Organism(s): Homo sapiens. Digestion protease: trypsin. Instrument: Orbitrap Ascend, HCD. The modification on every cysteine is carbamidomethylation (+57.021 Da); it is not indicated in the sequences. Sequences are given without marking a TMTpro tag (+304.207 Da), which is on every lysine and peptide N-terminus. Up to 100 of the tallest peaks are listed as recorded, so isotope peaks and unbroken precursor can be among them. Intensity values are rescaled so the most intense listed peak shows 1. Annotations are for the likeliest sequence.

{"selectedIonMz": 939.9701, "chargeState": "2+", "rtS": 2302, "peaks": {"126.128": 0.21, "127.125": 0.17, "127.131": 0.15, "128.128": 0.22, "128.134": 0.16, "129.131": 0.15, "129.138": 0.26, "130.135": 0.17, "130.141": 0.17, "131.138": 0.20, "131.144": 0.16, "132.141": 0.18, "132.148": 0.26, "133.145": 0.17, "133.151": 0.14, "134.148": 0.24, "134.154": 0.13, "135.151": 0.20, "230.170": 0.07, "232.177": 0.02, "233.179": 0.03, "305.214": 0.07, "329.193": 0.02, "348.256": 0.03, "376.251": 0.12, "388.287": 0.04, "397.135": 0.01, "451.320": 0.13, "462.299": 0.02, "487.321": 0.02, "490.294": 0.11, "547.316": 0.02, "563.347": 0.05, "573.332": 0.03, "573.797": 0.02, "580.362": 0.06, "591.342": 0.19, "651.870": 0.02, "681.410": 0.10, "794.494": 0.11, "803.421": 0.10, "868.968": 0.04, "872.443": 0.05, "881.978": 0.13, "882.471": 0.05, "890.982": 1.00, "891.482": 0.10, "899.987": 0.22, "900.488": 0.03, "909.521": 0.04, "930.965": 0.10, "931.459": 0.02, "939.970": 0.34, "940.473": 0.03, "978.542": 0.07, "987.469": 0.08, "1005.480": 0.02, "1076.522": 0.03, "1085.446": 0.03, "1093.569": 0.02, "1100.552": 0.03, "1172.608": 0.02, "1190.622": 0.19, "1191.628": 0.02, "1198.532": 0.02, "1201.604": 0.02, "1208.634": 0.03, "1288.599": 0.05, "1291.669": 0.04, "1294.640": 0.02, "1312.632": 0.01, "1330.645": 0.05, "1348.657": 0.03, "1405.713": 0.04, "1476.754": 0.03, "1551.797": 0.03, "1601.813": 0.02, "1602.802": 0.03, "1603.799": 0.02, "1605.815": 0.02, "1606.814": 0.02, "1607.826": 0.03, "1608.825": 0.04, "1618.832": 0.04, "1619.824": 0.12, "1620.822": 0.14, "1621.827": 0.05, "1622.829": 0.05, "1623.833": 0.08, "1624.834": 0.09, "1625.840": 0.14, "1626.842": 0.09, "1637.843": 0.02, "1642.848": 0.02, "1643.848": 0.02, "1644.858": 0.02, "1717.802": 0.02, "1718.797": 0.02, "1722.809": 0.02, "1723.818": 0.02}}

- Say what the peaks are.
  * 126.128 = reporter ion
* 127.125 = reporter ion
* 127.131 = reporter ion
* 128.128 = reporter ion
* 128.134 = reporter ion
* 129.131 = reporter ion
* 129.138 = reporter ion
* 130.135 = reporter ion
* 130.141 = reporter ion
* 131.138 = reporter ion
* 131.144 = reporter ion
* 132.141 = reporter ion
* 132.148 = reporter ion
* 133.145 = reporter ion
* 133.151 = reporter ion
* 134.148 = reporter ion
* 134.154 = reporter ion
* 135.151 = reporter ion
* 305.214 = whole tag
* 348.256 = a1
* 376.251 = b1
* 451.320 = y1
* 462.299 = a2
* 490.294 = b2
* 563.347 = a3
* 573.332 = b3-H2O
* 580.362 = y2
* 591.342 = b3
* 681.410 = y3
* 794.494 = y4
* 803.421 = b5
* 872.443 = b6-H3PO4
* 890.982 = precursor-H3PO4++
* 891.482 = precursor-H3PO4++ isotope
* 909.521 = y5
* 930.965 = precursor-H2O++
* 931.459 = precursor-H2O++ isotope
* 939.970 = precursor++
* 940.473 = precursor++ isotope
* 978.542 = y6-H3PO4
* 987.469 = b7-H3PO4
* 1076.522 = y6
* 1085.446 = b7
* 1093.569 = y7-H3PO4
* 1100.552 = b8-H3PO4
* 1190.622 = y8-H3PO4
* 1191.628 = y8-H3PO4 isotope
* 1198.532 = b8
* 1201.604 = b9-H3PO4
* 1288.599 = y8
* 1291.669 = y9-H3PO4
* 1330.645 = b10-H3PO4
* 1405.713 = y10-H3PO4

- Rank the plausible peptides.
  ANTPDS(+79.97)DITEK
Match confidence: very strong, 99%